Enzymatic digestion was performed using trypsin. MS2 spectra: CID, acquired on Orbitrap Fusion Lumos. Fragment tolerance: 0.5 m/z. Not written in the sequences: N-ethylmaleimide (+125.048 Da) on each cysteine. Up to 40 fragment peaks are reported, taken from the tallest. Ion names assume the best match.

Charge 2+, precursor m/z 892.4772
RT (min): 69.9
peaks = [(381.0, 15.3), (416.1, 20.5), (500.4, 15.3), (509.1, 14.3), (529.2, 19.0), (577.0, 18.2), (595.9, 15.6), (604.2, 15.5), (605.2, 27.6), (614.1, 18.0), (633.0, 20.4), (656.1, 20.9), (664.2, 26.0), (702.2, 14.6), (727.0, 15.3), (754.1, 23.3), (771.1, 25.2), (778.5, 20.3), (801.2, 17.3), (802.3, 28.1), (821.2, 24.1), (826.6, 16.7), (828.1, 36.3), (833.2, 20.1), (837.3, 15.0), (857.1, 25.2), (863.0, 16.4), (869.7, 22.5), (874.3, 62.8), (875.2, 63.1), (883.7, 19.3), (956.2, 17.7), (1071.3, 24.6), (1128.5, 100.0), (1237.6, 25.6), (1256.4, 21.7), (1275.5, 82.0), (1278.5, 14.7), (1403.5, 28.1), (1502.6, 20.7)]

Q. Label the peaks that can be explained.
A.
b4	381.0
y4	416.1
b5	509.1
y5	529.2
b6	656.1
y13^2	702.2
y7-NH3	754.1
y7	771.1
b8	828.1
y9	956.2
y10	1071.3
y11	1128.5
y12	1275.5
y13	1403.5
y14	1502.6

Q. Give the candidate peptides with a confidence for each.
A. PAIVQFGDNANQIAVAR - 99%

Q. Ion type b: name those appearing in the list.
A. b4, b5, b6 and b8.

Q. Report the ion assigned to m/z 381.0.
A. Peak at m/z 381.0, assigned b4: the first 4 residues (PAIV), charge 1+.

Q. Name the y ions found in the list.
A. y4, y5, y7, y9, y10, y11, y12, y13 and y14.

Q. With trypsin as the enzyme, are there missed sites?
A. There are none.